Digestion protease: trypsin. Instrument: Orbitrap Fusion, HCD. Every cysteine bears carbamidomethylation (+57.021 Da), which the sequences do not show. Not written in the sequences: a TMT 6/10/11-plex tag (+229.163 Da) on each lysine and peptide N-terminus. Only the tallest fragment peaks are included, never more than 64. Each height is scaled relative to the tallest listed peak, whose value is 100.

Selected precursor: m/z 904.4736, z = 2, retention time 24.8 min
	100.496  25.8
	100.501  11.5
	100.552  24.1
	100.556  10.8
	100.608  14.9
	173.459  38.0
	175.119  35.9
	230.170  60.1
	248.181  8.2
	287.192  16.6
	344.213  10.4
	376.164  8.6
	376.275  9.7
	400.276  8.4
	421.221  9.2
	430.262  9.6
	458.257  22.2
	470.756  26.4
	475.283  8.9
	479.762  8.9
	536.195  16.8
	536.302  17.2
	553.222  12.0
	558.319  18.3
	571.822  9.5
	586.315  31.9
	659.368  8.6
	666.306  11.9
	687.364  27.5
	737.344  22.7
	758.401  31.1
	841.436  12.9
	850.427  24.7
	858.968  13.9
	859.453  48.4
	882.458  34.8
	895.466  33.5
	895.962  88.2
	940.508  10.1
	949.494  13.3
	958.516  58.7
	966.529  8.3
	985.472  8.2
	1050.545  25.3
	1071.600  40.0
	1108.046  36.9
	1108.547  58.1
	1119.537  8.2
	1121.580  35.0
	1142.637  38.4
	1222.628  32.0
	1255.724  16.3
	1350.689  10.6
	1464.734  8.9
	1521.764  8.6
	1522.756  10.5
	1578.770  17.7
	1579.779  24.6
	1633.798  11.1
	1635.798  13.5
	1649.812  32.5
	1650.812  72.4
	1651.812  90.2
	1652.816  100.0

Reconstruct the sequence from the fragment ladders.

The precursor, m/z 904.4736 with charge state 2+, has neutral mass 1806.933 Da.

Reading from the C-terminal end, the y series starts at water plus a proton (19.018):
y1 175.119: +156.101 = R
y? 553.222: +378.103 = a gap that this step does not resolve
y? 666.306: +113.084 = L/I
y? 737.344: +71.038 = A
y? 850.427: +113.083 = L/I
y? 949.494: +99.067 = V
y? 1050.545: +101.051 = T
y? 1121.580: +71.035 = A
y? 1222.628: +101.048 = T
y? 1350.689: +128.061 = Q
y? 1464.734: +114.045 = N
y? 1521.764: +57.030 = G
Last y ion to whole peptide (MH+): 286.18 = G with the terminal +229.16

Beginning at a proton (1.007), read the b ions from the N-terminus:
b1 287.192: +286.185 = G with the terminal +229.16
b2 344.213: +57.021 = G
b3 458.257: +114.044 = N
b4 586.315: +128.058 = Q
b5 687.364: +101.049 = T
b6 758.401: +71.037 = A
b7 859.453: +101.052 = T
b8 958.516: +99.063 = V
b9 1071.600: +113.084 = L/I
b10 1142.637: +71.037 = A
b11 1255.724: +113.087 = L/I

What the steps support is GGNQTATVLAL{378.103}R; they leave the rest open. L is written for L/I.

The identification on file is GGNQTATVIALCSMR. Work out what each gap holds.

Gap 378.103 -> C(cam)SM (378.103)
The peptide's calculated mass is 1806.928 Da.

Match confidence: 99%
Fragment assignments: y1 = 175.119 | cleaved tag = 230.170 | b1 = 287.192 | b2 = 344.213 | y3-NH3 = 376.164 | a3 = 430.262 | b3 = 458.257 | y4-NH3 = 536.195 | y4 = 553.222 | a4 = 558.319 | b4 = 586.315 | a5 = 659.368 | y5 = 666.306 | b5 = 687.364 | y6 = 737.344 | b6 = 758.401 | b7-H2O = 841.436 | y7 = 850.427 | b7 = 859.453 | precursor-H2O^2 = 895.466 | precursor-NH3^2 = 895.962 | b8-H2O = 940.508 | y8 = 949.494 | b8 = 958.516 | y9 = 1050.545 | b9 = 1071.600 | y10 = 1121.580 | b10 = 1142.637 | y11 = 1222.628 | b11 = 1255.724 | y12 = 1350.689 | y13 = 1464.734 | y14 = 1521.764 | y14 isotope = 1522.756